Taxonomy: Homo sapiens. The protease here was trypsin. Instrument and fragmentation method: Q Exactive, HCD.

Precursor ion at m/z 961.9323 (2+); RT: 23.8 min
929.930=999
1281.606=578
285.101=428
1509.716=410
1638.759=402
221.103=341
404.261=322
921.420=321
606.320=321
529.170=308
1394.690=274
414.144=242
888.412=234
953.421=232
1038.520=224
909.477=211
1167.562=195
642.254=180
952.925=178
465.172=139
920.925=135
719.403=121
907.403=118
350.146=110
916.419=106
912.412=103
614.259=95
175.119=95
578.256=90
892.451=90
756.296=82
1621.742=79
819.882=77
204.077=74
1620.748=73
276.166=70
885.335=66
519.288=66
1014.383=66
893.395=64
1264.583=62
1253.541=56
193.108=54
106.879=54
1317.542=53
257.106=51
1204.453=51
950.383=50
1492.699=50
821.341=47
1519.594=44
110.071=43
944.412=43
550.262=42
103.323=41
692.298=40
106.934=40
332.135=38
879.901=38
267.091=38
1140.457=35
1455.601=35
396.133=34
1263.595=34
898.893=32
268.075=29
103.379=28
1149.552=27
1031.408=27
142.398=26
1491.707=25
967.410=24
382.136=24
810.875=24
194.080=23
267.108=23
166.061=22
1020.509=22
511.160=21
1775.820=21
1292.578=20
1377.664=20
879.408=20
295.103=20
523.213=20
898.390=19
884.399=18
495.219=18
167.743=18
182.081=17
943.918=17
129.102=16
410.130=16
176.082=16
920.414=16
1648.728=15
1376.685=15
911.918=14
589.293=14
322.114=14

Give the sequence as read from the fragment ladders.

The precursor has m/z 961.9323 and charge 2+, which gives a neutral mass of 1921.850 Da.

We read the y series from the C-terminus, starting from water plus a proton (19.018):
y1 175.119: +156.101 = R
y2 276.166: +101.047 = T
y3 404.261: +128.095 = K
y4 519.288: +115.027 = D
y5 606.320: +87.032 = S
y6 719.403: +113.083 = L/I
y7 909.477: +190.074 = W(+3.99)
y8 1038.520: +129.043 = E
y9 1167.562: +129.042 = E
y10 1281.606: +114.044 = N
y11 1394.690: +113.084 = L/I
y12 1509.716: +115.026 = D
y13 1638.759: +129.043 = E
y14 1775.820: +137.061 = H
MH+ exceeds the last y ion by 147.04, corresponding to M(+15.99)

Here is the b series, read from the N-terminus and starting from a proton (1.007):
b2 285.101: +284.094 = possibly H + M(+15.99)
b3 414.144: +129.043 = E
b4 529.170: +115.026 = D
b5 642.254: +113.084 = L/I
b6 756.296: +114.042 = N
b7 885.335: +129.039 = E
b8 1014.383: +129.048 = E
b9 1204.453: +190.070 = W(+3.99)
b10 1317.542: +113.089 = L/I
b12 1519.594: +202.052 = possibly D + S
Subtract the last b ion from the whole peptide (MH+, less water): 385.25 = a gap that this step does not resolve

Sequence matched: M[Oxidation]HEDINEEW[Trp->Kynurenin]ISDKTR (theoretical mass 1921.848 Da). The mass differences alone cannot distinguish L from I.

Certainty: 90%
Peak labels:
* 175.119 = y1
* 276.166 = y2
* 404.261 = y3
* 519.288 = y4
* 606.320 = y5
* 719.403 = y6
* 909.477 = y7
* 1038.520 = y8
* 1167.562 = y9
* 1281.606 = y10
* 1394.690 = y11
* 1509.716 = y12
* 1638.759 = y13
* 819.882 = y13^2
* 1775.820 = y14
* 888.412 = y14^2
* 285.101 = b2
* 414.144 = b3
* 529.170 = b4
* 642.254 = b5
* 756.296 = b6
* 885.335 = b7
* 1014.383 = b8
* 1204.453 = b9
* 1317.542 = b10
* 1519.594 = b12
* 589.293 = y5-NH3
* 892.451 = y7-NH3
* 1020.509 = y8-H2O
* 1149.552 = y9-H2O
* 1263.595 = y10-H2O
* 1264.583 = y10-NH3
* 1376.685 = y11-H2O
* 1377.664 = y11-NH3
* 1491.707 = y12-H2O
* 1492.699 = y12-NH3
* 1620.748 = y13-H2O
* 1621.742 = y13-NH3
* 810.875 = y13-H2O^2
* 879.408 = y14-H2O^2
* 879.901 = y14-NH3^2
* 221.103 = b2-CH4SO
* 267.091 = b2-H2O
* 350.146 = b3-CH4SO
* 396.133 = b3-H2O
* 465.172 = b4-CH4SO
* 511.160 = b4-H2O
* 578.256 = b5-CH4SO
* 692.298 = b6-CH4SO
* 821.341 = b7-CH4SO
* 950.383 = b8-CH4SO
* 1140.457 = b9-CH4SO
* 1253.541 = b10-CH4SO
* 1455.601 = b12-CH4SO
* 257.106 = a2
* 614.259 = a5
* 929.930 = precursor-CH4SO^2
* 952.925 = precursor-H2O^2
* 953.421 = precursor-NH3^2
* 267.108 = int(HE)
* 382.136 = int(HED)
* 495.219 = int(HEDI)
* 110.071 = imm. H